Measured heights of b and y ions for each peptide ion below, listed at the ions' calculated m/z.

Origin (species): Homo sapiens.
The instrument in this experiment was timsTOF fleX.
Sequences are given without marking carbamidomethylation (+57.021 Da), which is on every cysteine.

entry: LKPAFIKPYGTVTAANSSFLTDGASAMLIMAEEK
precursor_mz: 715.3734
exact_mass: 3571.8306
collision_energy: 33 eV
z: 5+
mass_to_charge: [405.20, 476.24, 557.34, 607.28, 608.86, 670.43, 708.92, 720.36, 733.85, 744.43, 779.95, 798.52, 833.44, 880.49, 924.01, 964.48, 1035.52, 1054.08, 1122.55, 1129.54, 1190.63]
I: [461, 780, 333, 766, 397, 206, 319, 319, 255, 404, 1000, 298, 156, 603, 525, 277, 376, 312, 298, 192, 376]
assignment: ["y3", "y4", "b5", "y5", "b11++", "b6", "b13++", "y6", "y14++", "b14++", "b15++", "b7", "y7", "b17++", "b18++", "y8", "y9", "b20++", "y10", "y22++", "b23++"]

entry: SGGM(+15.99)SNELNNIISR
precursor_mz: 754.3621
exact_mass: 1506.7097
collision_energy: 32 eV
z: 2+
mass_to_charge: [262.15, 349.12, 375.24, 436.15, 488.32, 550.19, 602.36, 679.24, 716.40, 792.32, 829.49, 906.36, 958.53, 1072.57, 1133.49, 1159.61, 1246.57]
I: [848, 114, 722, 785, 886, 671, 557, 810, 291, 418, 1000, 481, 583, 443, 987, 633, 532]
assignment: ["y2", "b4", "y3", "b5", "y4", "b6", "y5", "b7", "y6", "b8", "y7", "b9", "y8", "y9", "b11", "y10", "b12"]

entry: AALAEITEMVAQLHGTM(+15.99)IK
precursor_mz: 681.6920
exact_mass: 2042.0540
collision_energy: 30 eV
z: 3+
mass_to_charge: [256.17, 327.20, 456.25, 472.26, 565.30, 569.33, 622.83, 687.35, 702.36, 737.87, 768.40, 794.42, 799.42, 815.44, 858.94, 894.46, 951.00, 1014.54, 1113.61]
I: [438, 404, 322, 500, 240, 144, 384, 247, 411, 897, 62, 788, 425, 343, 616, 1000, 356, 253, 274]
assignment: ["b3", "b4", "b5", "y8++", "y5", "b6", "y11++", "y12++", "y6", "y13++", "b15++", "y14++", "b8", "y7", "y15++", "y16++", "y17++", "y9", "y10"]

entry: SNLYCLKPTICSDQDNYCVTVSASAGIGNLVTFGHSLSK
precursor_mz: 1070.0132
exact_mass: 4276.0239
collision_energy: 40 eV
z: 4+
mass_to_charge: [315.17, 478.23, 638.26, 675.83, 715.39, 719.35, 750.91, 751.34, 776.86, 829.95, 840.89, 873.46, 876.46, 879.44, 898.40, 923.00, 955.42, 973.52, 1023.05, 1036.96, 1077.54, 1088.61, 1103.07, 1166.51, 1184.60, 1190.62, 1241.62, 1266.56, 1299.14, 1310.08, 1363.17, 1464.20, 1587.85]
I: [367, 336, 453, 500, 1000, 383, 617, 516, 336, 477, 383, 391, 188, 94, 211, 477, 516, 484, 648, 492, 562, 281, 438, 383, 359, 297, 336, 297, 336, 555, 469, 359, 172]
assignment: ["b3", "b4", "b5", "b11++", "y14++", "b12++", "y15++", "b6", "b13++", "y17++", "b14++", "y18++", "y8", "b7", "b15++", "y19++", "b16++", "y20++", "y21++", "b17++", "b9", "y10", "y22++", "b19++", "y23++", "b10", "y24++", "b21++", "y25++", "b22++", "y26++", "y28++", "y16"]

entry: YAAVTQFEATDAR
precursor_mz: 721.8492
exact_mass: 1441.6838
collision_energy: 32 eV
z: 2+
mass_to_charge: [306.14, 405.21, 462.23, 506.26, 533.27, 634.32, 662.31, 781.39, 809.38, 910.43, 937.44, 981.47, 1038.49, 1137.55, 1197.54, 1208.59]
I: [942, 957, 333, 551, 1000, 841, 753, 594, 406, 188, 406, 348, 594, 609, 536, 333]
assignment: ["b3", "b4", "y4", "b5", "y5", "b6", "y6", "b7", "y7", "b8", "y8", "b9", "y9", "y10", "b11", "y11"]

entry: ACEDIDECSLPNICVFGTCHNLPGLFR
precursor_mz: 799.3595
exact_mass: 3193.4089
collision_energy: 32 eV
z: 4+
mass_to_charge: [322.19, 361.12, 476.14, 589.23, 589.35, 636.32, 704.26, 709.85, 759.39, 816.47, 833.30, 839.40, 895.95, 952.97, 953.53, 1001.49, 1058.03, 1080.36, 1101.55, 1113.56, 1193.44, 1214.61, 1271.63, 1404.54]
I: [915, 277, 681, 532, 575, 776, 298, 1000, 702, 234, 500, 1000, 925, 670, 596, 638, 96, 426, 606, 128, 245, 436, 106, 287]
assignment: ["y2", "b3", "b4", "b5", "y5", "y11++", "b6", "y12++", "y13++", "y7", "b7", "y14++", "y15++", "y16++", "y8", "y17++", "y18++", "b9", "y19++", "y9", "b10", "y10", "y11", "b12"]

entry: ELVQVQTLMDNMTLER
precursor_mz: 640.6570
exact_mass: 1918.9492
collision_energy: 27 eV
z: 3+
mass_to_charge: [342.20, 417.25, 470.26, 505.23, 518.29, 561.77, 569.33, 612.29, 649.33, 676.32, 697.39, 763.38, 789.88, 798.44, 839.42, 878.40, 911.52, 1009.44, 1042.56, 1122.53, 1157.59, 1223.58, 1271.63, 1402.67]
I: [120, 609, 130, 935, 848, 609, 326, 837, 652, 815, 359, 109, 946, 750, 717, 1000, 554, 772, 98, 815, 402, 663, 435, 380]
assignment: ["b3", "y3", "b4", "y8++", "y4", "y9++", "b5", "y10++", "y5", "y11++", "b6", "y6", "y13++", "b7", "y14++", "y7", "b8", "y8", "b9", "y9", "b10", "y10", "b11", "b12"]

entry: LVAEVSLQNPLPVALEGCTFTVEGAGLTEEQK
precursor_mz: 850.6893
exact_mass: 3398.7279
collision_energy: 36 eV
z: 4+
mass_to_charge: [512.31, 533.26, 599.34, 634.30, 747.39, 755.38, 804.41, 835.39, 840.48, 863.90, 875.45, 932.47, 954.53, 1051.58, 1061.51, 1118.54, 1160.58, 1164.66, 1261.63, 1261.72]
I: [500, 564, 681, 1000, 362, 681, 776, 542, 468, 479, 479, 606, 511, 575, 542, 202, 426, 330, 245, 223]
assignment: ["b5", "y4", "b6", "y5", "y6", "y14++", "y7", "y15++", "b8", "y16++", "y8", "y9", "b9", "b10", "y10", "y21++", "y11", "b11", "y12", "b12"]

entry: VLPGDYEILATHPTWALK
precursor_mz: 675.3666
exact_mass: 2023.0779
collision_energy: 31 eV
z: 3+
mass_to_charge: [260.20, 358.21, 512.78, 517.31, 569.32, 618.36, 690.39, 715.41, 771.92, 829.43, 852.47, 857.94, 906.47, 953.52, 963.01, 1024.56, 1137.64, 1250.73]
I: [309, 442, 436, 279, 400, 448, 352, 818, 73, 412, 151, 424, 1000, 382, 345, 139, 212, 151]
assignment: ["y2", "y6++", "y9++", "y4", "y10++", "y5", "y12++", "y6", "y13++", "y14++", "y7", "y15++", "y16++", "y8", "y17++", "y9", "y10", "y11"]

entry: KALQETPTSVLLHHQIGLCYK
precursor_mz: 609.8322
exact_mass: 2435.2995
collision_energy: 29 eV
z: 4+
mass_to_charge: [435.24, 441.28, 470.21, 509.76, 570.32, 578.29, 583.29, 634.83, 640.31, 671.37, 691.37, 740.91, 753.40, 778.43, 784.42, 834.95, 869.47, 881.45, 883.47, 956.50, 1018.51, 1055.57, 1155.57, 1268.66]
I: [758, 392, 542, 517, 592, 450, 308, 592, 492, 850, 800, 833, 358, 542, 717, 858, 242, 433, 1000, 350, 208, 267, 325, 92]
assignment: ["b8++", "b4", "y3", "y8++", "b5", "y9++", "y4", "y10++", "y5", "b6", "y11++", "y12++", "y6", "b14++", "y13++", "y14++", "b8", "y7", "y15++", "b9", "y8", "b10", "y9", "y10"]

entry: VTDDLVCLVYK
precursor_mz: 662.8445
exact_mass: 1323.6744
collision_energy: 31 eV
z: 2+
mass_to_charge: [310.18, 316.15, 409.24, 431.18, 522.33, 544.26, 643.33, 682.36, 781.43, 803.36, 894.51, 916.44, 1009.54, 1015.51, 1124.57, 1178.58, 1225.61]
I: [173, 488, 378, 1000, 488, 323, 378, 851, 921, 244, 409, 827, 441, 449, 606, 354, 614]
assignment: ["y2", "b3", "y3", "b4", "y4", "b5", "b6", "y5", "y6", "b7", "y7", "b8", "y8", "b9", "y9", "b10", "y10"]